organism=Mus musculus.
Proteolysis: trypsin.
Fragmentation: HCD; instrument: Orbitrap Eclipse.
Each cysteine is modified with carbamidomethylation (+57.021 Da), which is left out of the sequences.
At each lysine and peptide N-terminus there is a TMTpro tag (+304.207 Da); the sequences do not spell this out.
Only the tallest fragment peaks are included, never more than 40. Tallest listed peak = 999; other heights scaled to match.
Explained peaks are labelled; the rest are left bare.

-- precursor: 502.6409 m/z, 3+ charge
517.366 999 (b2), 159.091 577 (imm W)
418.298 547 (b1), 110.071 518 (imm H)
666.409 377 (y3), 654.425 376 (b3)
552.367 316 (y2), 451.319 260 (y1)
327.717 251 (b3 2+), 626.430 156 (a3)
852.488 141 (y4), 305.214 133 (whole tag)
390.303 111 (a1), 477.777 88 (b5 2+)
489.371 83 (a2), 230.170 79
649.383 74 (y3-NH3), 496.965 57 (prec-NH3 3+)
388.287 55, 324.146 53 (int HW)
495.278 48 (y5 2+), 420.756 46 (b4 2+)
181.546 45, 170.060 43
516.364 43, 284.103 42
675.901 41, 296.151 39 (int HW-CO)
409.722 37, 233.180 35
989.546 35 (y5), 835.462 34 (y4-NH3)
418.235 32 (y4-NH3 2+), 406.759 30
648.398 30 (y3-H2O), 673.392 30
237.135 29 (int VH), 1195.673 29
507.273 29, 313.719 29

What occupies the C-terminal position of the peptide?
That is lysine (K).

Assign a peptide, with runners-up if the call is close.
#1 LVHWNTK (0.99)